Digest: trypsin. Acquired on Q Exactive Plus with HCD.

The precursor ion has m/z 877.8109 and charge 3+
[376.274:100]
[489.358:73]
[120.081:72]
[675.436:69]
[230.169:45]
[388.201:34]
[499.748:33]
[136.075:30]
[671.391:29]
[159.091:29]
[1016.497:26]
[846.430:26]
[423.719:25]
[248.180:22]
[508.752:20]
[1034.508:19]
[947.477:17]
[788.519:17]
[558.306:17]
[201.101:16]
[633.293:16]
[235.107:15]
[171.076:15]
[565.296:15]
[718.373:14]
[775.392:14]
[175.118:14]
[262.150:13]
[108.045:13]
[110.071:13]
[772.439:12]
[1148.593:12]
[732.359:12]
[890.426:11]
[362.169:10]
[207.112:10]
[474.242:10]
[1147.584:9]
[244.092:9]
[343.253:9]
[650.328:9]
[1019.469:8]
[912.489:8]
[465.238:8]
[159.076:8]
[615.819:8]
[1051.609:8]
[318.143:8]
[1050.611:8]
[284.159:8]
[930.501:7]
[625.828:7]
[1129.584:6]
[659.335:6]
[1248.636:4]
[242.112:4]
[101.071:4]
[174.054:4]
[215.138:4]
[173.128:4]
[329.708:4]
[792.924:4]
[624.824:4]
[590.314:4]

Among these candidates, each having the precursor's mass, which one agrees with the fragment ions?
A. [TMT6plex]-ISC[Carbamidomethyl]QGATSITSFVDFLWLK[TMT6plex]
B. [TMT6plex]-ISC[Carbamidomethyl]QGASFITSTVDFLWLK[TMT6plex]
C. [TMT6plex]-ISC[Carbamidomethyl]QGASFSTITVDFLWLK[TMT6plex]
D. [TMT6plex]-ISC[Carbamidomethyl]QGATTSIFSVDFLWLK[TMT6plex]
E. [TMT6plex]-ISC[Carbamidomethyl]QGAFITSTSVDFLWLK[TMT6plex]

Candidate A, [TMT6plex]-ISC[Carbamidomethyl]QGATSITSFVDFLWLK[TMT6plex].

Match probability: 99%
Assignments:
m/z 376.274: y1
m/z 489.358: y2
m/z 675.436: y3
m/z 788.519: y4
m/z 1050.611: y6
m/z 343.253: b1
m/z 590.314: b3
m/z 718.373: b4
m/z 775.392: b5
m/z 846.430: b6
m/z 947.477: b7
m/z 1034.508: b8
m/z 1147.584: b9
m/z 1248.636: b10
m/z 329.708: y3-NH3^2
m/z 1016.497: b8-H2O
m/z 1129.584: b9-H2O
m/z 207.112: int(SF-CO)
m/z 215.138: int(IT)
m/z 235.107: int(SF)
m/z 362.169: int(FVD)
m/z 101.071: immonium Q
m/z 120.081: immonium F
m/z 159.091: immonium W
m/z 230.169: intact tag
m/z 1051.609: y6 13C
m/z 1148.593: b9 13C